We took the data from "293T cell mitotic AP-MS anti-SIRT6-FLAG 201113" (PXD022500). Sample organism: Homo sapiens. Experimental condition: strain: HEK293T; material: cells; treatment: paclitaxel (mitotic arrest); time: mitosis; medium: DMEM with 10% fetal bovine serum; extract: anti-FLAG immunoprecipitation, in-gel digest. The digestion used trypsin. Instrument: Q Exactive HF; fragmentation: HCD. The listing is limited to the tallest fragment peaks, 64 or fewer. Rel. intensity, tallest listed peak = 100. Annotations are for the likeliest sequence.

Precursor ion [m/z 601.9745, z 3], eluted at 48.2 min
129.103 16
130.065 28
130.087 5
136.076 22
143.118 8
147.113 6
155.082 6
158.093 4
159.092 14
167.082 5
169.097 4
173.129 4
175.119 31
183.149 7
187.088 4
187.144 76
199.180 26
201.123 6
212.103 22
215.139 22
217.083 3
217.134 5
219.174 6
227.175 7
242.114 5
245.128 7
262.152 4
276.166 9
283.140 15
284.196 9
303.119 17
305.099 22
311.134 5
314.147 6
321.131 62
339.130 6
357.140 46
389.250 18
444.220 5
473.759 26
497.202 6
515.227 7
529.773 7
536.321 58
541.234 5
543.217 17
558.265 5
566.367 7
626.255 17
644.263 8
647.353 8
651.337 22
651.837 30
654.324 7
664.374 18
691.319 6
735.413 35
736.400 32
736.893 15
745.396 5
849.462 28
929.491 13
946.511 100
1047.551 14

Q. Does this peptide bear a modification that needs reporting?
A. No modification to report.

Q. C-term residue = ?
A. Arginine, written R.

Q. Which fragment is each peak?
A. y1 +R (175.119); y2 +T (276.166); y3 +I (389.250); y4 +F (536.321); y5 +Q (664.374); y6 +A (735.413); y7 +N (849.462); y8 +P (946.511); y8^2+ (473.759); y9 +T (1047.551); b2 +TL (215.139); y1-NH3 (158.093); y5-NH3 (647.353); y8-NH3 (929.491); a2 (187.144); a3 (284.196); int. PG (155.082); int. PN (212.103); int. PGS (242.114); int. PNA (283.140); int. NAQ (314.147); int. PGSD (357.140); int. PGSDW (543.217); int. PNAQF (558.265); int. PGSDWT (644.263); immonium W (159.092)

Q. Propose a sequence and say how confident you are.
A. TLPGSDWTPNAQFITR - very strong

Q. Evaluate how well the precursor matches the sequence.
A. Theory gives m/z 601.9723; the error is then +3.6 ppm.

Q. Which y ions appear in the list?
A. y1, y2, y3, y4, y5, y6, y7, y8 and y9.